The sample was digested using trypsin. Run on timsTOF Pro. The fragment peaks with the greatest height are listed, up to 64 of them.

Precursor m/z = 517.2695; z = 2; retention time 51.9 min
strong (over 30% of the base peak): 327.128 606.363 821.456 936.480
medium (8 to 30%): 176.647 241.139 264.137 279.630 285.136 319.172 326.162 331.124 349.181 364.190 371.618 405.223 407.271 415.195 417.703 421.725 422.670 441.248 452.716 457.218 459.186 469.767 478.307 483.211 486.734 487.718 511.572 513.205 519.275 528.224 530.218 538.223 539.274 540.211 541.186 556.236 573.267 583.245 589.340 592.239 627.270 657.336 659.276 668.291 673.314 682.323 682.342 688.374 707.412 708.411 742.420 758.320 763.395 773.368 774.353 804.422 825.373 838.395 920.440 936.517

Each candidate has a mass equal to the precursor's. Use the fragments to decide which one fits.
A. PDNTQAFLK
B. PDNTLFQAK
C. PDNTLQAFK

Choice A, PDNTQAFLK. Matched b and y ions: 10 for A, 5 for B and 5 for C.

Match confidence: very high
Peak identities:
ion	m/z
b3	327.13
internal DNT	331.12
y3	407.27
internal NTQA	415.20
internal DNTQ	459.19
y4	478.31
b5-H2O	538.22
b5	556.24
y5-NH3	589.34
y5	606.36
b6	627.27
y6	707.41
b7	774.35
y7-NH3	804.42
y7	821.46
y8	936.48